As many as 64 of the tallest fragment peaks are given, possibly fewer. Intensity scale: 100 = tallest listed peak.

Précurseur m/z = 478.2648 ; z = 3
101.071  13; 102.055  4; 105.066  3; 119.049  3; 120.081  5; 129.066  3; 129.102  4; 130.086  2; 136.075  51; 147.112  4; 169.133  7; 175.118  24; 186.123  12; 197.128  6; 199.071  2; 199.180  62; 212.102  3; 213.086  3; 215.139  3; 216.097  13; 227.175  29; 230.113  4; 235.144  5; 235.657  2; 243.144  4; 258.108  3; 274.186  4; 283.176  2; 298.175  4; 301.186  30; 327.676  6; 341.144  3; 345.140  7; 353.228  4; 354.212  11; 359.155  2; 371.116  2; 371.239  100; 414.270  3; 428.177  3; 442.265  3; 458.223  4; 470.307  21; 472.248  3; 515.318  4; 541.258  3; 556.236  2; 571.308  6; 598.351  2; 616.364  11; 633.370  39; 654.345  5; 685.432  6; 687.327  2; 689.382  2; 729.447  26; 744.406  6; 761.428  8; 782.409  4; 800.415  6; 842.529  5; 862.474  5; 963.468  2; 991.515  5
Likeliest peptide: ILSQETQYVPVR
How sure: 99%
Mods: none | Chemical formula: C64H105N17O20 | Error: +0.3 ppm | Backbone bonds with an ion: 9 of 11 | Source protein: 3,4-dihydroxy-2-butanone kinase (AXG93_3415s1380, A0A176WEB1) | Residues: 249-260 | Organism: Marchantia polymorpha | Precursor neutral mass: 1431.773 Da | Residues whose order the peaks leave open: S3-Q4
Peak annotations:
| m/z | ion |
|---|---|
| 175.118 | y(1) +R |
| 274.186 | y(2) +V |
| 371.239 | y(3) +P |
| 186.123 | y(3)++ |
| 470.307 | y(4) +V |
| 235.657 | y(4)++ |
| 633.370 | y(5) +Y |
| 761.428 | y(6) +Q |
| 862.474 | y(7) +T |
| 991.515 | y(8) +E |
| 227.175 | b(2) +IL |
| 442.265 | b(4) +SQ |
| 571.308 | b(5) +E |
| 800.415 | b(7) +TQ |
| 963.468 | b(8) +Y |
| 353.228 | y(3)-H2O |
| 354.212 | y(3)-NH3 |
| 744.406 | y(6)-NH3 |
| 654.345 | b(6)-H2O |
| 782.409 | b(7)-H2O |
| 199.180 | a(2) |
| 169.133 | int. VP-CO |
| 197.128 | int. VP |
| 212.102 | int. TQ-H2O |
| 216.097 | int. SQ |
| 230.113 | int. TQ |
| 258.108 | int. QE |
| 341.144 | int. QET-H2O |
| 345.140 | int. SQE |
| 359.155 | int. QET |
| 458.223 | int. LSQE |
| 101.071 | Imm-Q |
| 102.055 | Imm-E |
| 136.075 | Imm-Y |
Probably mixed in: IIITTLPGK [z=2] - y(1) 147.112, y(3) 301.186, y(4) 414.270, y(5) 515.318, y(6) 616.364, y(7) 729.447, y(8) 842.529

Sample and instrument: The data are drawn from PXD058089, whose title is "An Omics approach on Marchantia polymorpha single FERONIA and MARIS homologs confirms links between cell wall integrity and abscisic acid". The sample comes from Marchantia polymorpha. Conditions of this sample: run type: fraction series; material: thallus with rhizoids; pooled conditions: Tak-1, Tak-2, Mpfer-1, Mpmri-1; extract: strong cation exchange fractionation; fraction: SCX fraction 7. Protein digestion was performed with trypsin. Measured on Q Exactive Plus (HCD).